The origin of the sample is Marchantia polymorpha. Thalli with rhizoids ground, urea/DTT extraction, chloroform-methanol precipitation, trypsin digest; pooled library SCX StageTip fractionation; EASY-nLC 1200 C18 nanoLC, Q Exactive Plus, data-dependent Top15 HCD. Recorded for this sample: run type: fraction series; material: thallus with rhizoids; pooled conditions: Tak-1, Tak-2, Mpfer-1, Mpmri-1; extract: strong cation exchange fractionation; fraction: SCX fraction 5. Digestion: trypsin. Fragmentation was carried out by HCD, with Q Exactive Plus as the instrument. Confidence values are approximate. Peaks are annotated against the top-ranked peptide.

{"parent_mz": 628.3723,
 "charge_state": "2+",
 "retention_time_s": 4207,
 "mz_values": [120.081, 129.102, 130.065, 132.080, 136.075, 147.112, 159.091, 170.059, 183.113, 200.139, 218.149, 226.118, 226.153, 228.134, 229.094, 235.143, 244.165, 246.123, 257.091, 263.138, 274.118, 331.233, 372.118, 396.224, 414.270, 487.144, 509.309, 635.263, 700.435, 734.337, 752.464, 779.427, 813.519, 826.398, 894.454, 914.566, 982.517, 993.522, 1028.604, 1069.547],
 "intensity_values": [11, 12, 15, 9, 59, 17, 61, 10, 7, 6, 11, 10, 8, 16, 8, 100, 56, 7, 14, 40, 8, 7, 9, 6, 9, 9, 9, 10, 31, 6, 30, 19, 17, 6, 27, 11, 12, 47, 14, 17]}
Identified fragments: 147.112 (y1 +K), 218.149 (y2 +A), 331.233 (y3 +L), 700.435 (y7), 813.519 (y8 +L), 914.566 (y9 +T), 1028.604 (y10 +N), 228.134 (b2 +IN), 129.102 (y1-H2O), 200.139 (a2)
Assignment: INNTLGQALLAK (prob. 99%)
Molecular formula: C55H98N16O17
Calculated mass: 1254.7296 Da
Precursor error: +0.4 ppm
Explained intensity: 18%
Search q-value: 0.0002
Measured neutral mass: 1254.730 Da
Residues whose order the peaks leave open: I1-N2, G6-L9
Apparently also in the isolation window: WSDDPQLGIPK/2 at m/z 628.32, with 244.165 (y2), 274.118 (b2), 414.270 (y4), 752.464 (y7), 982.517 (y9), 1069.547 (y10)